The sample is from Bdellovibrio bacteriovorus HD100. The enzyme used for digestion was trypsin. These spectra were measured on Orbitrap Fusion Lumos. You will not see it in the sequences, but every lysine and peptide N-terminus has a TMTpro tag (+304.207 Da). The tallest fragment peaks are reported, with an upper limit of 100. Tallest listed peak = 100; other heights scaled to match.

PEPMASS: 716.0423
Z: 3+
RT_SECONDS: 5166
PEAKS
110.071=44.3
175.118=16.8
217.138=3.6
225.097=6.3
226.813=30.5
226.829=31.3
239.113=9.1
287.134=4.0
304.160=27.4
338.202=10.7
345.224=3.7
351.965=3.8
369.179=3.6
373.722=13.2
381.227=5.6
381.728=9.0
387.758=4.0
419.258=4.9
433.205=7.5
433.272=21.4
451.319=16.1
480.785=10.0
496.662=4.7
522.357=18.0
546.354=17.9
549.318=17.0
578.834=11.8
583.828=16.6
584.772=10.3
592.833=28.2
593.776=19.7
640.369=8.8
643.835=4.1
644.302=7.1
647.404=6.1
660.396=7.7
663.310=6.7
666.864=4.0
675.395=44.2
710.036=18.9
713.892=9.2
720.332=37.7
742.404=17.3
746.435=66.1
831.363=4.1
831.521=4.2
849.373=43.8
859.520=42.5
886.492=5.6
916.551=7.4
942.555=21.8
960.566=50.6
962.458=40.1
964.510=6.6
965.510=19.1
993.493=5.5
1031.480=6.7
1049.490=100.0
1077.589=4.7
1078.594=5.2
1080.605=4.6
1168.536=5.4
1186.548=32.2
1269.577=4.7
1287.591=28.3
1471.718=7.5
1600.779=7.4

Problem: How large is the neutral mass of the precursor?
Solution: The value is 2145.105 Da, the product of (m/z − 1.00728) and 3.

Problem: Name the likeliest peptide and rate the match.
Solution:
* QLEALTHSLEGMVEER, probability 0.99

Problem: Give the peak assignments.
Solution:
m/z 1049.490: y9
m/z 746.435: b4
m/z 960.566: b6
m/z 110.071: imm. H
m/z 675.395: b3
m/z 849.373: y7
m/z 859.520: b5
m/z 962.458: y8
m/z 720.332: y6
m/z 1186.548: y10
m/z 1287.591: y11
m/z 592.833: b8++
m/z 304.160: y2
m/z 942.555: b6-H2O
m/z 433.272: b1
m/z 593.776: y10++
m/z 710.036: p-H2O+++
m/z 546.354: b2
m/z 742.404: b11++
m/z 549.318: b7++
m/z 175.118: y1
m/z 583.828: b8-H2O++
m/z 584.772: y10-H2O++
m/z 713.892: b10++
m/z 239.113: internal TH
m/z 640.369: b9-H2O++
m/z 433.205: y3
m/z 1471.718: y13
m/z 644.302: y11++
m/z 663.310: y5
m/z 1031.480: y9-H2O
m/z 225.097: internal HS
m/z 647.404: a3
m/z 1168.536: y10-H2O
m/z 1269.577: y11-H2O
m/z 1080.605: b7-NH3
m/z 831.521: a5
m/z 831.363: y7-H2O
m/z 287.134: y2-NH3